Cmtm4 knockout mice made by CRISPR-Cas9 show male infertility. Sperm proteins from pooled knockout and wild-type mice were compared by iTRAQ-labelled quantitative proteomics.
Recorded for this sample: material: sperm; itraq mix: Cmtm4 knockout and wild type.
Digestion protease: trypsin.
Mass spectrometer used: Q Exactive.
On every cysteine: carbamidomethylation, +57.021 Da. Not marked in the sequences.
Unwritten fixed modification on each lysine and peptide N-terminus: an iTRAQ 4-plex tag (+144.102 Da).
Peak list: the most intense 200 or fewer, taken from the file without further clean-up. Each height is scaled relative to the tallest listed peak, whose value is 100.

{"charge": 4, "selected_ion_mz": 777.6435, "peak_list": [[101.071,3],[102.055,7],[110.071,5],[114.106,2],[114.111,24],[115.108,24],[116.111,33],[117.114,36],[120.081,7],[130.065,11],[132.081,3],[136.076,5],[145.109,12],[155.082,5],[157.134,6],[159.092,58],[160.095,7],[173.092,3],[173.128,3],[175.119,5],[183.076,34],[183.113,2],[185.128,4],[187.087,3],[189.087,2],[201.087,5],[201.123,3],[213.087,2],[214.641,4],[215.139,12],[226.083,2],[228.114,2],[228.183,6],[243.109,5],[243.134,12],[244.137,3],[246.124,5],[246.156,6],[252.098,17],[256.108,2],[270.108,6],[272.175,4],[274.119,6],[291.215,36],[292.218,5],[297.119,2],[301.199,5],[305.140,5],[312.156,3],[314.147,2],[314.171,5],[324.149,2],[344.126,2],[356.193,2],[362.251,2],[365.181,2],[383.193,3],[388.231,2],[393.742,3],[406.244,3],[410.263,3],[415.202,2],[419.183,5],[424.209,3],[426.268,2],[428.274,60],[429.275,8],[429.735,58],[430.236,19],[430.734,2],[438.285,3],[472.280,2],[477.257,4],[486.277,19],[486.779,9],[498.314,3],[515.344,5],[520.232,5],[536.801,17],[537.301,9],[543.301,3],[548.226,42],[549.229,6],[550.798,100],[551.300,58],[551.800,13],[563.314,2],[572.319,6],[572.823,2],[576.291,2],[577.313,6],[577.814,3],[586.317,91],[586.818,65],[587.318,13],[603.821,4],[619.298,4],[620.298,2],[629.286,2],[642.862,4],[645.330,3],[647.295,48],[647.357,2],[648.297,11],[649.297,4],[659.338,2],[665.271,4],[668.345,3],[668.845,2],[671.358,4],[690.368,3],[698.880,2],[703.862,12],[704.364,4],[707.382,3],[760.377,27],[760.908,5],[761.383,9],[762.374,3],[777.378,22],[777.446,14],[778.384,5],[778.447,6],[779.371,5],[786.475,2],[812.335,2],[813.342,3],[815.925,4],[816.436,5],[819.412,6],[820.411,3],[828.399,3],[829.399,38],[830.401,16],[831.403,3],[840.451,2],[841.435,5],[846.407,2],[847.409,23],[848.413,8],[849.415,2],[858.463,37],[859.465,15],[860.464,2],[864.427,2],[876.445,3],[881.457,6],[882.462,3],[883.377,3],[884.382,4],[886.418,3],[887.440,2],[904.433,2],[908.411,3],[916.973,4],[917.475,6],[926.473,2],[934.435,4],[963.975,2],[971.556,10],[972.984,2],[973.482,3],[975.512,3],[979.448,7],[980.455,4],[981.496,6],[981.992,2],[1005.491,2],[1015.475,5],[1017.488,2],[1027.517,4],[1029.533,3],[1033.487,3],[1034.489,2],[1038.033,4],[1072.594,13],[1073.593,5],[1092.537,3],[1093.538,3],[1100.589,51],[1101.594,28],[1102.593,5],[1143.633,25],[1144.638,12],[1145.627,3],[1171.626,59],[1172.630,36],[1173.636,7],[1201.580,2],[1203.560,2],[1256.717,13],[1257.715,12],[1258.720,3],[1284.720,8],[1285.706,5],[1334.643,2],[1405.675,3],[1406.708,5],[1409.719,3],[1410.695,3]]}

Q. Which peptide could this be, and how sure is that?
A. CNEVLSWLEANQLAEKDEFDHK, probability 0.99

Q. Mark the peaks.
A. 101.071 imm(Q) | 102.055 imm(E) | 110.071 imm(H) | 114.106 reporter ion | 114.111 reporter ion | 115.108 reporter ion | 116.111 reporter ion | 117.114 reporter ion | 120.081 imm(F) | 145.109 tag ion | 159.092 imm(W) | 160.095 imm(W) isotope | 214.641 y2++ | 291.215 y1 | 292.218 y1 isotope | 305.140 b1 | 314.147 internal ANQ | 314.171 internal LEA | 356.193 internal NQL | 410.263 y2-H2O | 419.183 b2 | 428.274 y2 | 429.275 y2 isotope | 520.232 a3 | 543.301 y3 | 548.226 b3 | 549.229 b3 isotope | 603.821 y7++ | 619.298 a4 | 620.298 a4 isotope | 629.286 b4-H2O | 647.295 b4 | 648.297 b4 isotope | 649.297 b4 2nd isotope | 659.338 y8-H2O++ | 668.345 y8++ | 668.845 y8++ isotope | 690.368 y4 | 703.862 y9++ | 704.364 y9++ isotope | 760.377 b5 | 761.383 b5 isotope | 815.925 y11-NH3++ | 819.412 y5 | 820.411 y5 isotope | 829.399 b6-H2O | 830.401 b6-H2O isotope | 831.403 b6-H2O 2nd isotope | 847.409 b6 | 848.413 b6 isotope | 849.415 b6 2nd isotope | 881.457 y12++ | 916.973 y13++ | 917.475 y13++ isotope | 934.435 y6 | 972.984 y14-NH3++ | 973.482 y14-NH3++ isotope | 981.496 y14++ | 981.992 y14++ isotope | 1005.491 a7 | 1015.475 b7-H2O | 1029.533 y15-NH3++ | 1033.487 b7 | 1034.489 b7 isotope | 1038.033 y15++ | 1406.708 y9

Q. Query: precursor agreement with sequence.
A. From the calculated m/z, 777.6422, an error of +1.7 ppm follows.

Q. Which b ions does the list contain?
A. b1, b2, b3, b4, b5, b6 and b7.